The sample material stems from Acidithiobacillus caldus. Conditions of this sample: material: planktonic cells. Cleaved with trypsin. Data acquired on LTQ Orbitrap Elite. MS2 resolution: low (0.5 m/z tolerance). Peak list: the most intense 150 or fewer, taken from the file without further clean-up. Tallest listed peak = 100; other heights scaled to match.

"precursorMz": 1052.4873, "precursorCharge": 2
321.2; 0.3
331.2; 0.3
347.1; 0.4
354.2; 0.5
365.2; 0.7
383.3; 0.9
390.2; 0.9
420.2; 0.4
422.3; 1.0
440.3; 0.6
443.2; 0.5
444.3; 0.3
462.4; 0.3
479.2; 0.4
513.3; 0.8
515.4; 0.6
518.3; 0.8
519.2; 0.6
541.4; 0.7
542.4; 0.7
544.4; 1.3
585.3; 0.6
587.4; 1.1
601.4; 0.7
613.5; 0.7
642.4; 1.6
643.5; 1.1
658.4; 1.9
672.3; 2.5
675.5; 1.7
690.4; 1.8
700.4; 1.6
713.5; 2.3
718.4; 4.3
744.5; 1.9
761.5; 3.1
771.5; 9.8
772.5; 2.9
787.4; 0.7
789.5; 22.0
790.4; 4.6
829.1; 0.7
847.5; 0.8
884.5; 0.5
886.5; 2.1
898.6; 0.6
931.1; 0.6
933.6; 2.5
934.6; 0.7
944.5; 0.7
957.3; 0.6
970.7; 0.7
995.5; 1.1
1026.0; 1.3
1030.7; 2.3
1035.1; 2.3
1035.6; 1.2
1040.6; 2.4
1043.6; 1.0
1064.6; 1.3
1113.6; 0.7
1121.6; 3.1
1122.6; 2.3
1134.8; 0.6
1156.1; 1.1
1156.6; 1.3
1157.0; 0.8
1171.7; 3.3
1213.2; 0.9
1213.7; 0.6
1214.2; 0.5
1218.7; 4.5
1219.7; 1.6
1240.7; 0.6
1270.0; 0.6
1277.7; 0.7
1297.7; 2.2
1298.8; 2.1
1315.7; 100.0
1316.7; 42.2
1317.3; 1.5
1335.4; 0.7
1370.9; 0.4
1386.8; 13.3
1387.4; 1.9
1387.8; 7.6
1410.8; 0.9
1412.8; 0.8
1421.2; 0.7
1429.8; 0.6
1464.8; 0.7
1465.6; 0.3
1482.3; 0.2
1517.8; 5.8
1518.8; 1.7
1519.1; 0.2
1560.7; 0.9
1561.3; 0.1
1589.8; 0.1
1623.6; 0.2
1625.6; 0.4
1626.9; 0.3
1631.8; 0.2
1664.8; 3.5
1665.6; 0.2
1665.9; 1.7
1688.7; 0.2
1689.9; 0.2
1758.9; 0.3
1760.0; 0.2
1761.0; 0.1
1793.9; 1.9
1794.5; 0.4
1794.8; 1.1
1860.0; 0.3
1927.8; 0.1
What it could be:
* GPGVEFMAPPGMEEMGAQLR: firm, 99%
Modified residues: none | Monoisotopic mass: 2102.9588 Da | Error: +0.6 ppm | Cleavages seen: 8 of 19 | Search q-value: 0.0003 | Residues the ladder does not order: G1-E5, E13-R20
Peak identities: b(7) 718.4, a(8) 761.5, b(8)-18 771.5, b(8) 789.5, b(8)+i 790.4, b(9) 886.5, y(8) 933.6, y(8)+i 934.6, b(11) 1040.6, y(10) 1121.6, y(10)+i 1122.6, b(12) 1171.7, y(11) 1218.7, y(11)+i 1219.7, y(12)-18 1297.7, y(12) 1315.7, y(12)+i 1316.7, y(13) 1386.8, y(14) 1517.8, y(14)+i 1518.8, y(15) 1664.8